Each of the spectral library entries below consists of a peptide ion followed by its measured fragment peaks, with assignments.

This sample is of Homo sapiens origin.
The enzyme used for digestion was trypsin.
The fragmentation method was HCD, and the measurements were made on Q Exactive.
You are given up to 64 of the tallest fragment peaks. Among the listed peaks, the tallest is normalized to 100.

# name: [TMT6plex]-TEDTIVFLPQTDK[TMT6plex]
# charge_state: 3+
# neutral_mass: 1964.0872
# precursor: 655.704
m/z	Height (%)	label
101.071	9	imm(Q)
102.055	11	imm(E)
103.055	4
110.072	37
112.087	7
115.087	17
120.081	100	imm(F)
136.076	23
158.092	6
159.091	4
173.149	4
175.119	27
176.160	4
188.160	4
198.124	8	int PQ-CO
201.123	6
212.103	4
213.087	4
226.118	19	int PQ
230.170	62	intact tag
248.180	7
255.145	6
301.244	5
304.161	12
329.239	7
331.219	4	b1+
343.254	5
351.703	8	y4-H2O++
376.275	67	y1+
400.229	6	y5-H2O++
400.721	6	y5-NH3++
402.218	6
409.234	11	y5++
444.265	18
485.328	4
489.359	6
491.302	19	y2+
557.349	4
575.287	20	b3+
576.392	4
592.350	31	y3+
602.334	5
604.387	5
614.830	5
617.312	8
639.327	7
658.324	8	b4-H2O+
676.334	35	b4+
684.858	4
685.359	4
686.390	10
701.391	4
703.382	7	y4-NH3+
717.358	4
720.410	8	y4+
760.389	9
761.427	9	a5+
771.407	5	b5-H2O+
789.418	52	b5+
817.461	38	y5+
888.487	43	b6+
903.456	6
903.958	9
1035.556	10	b7+
Confidence: 99%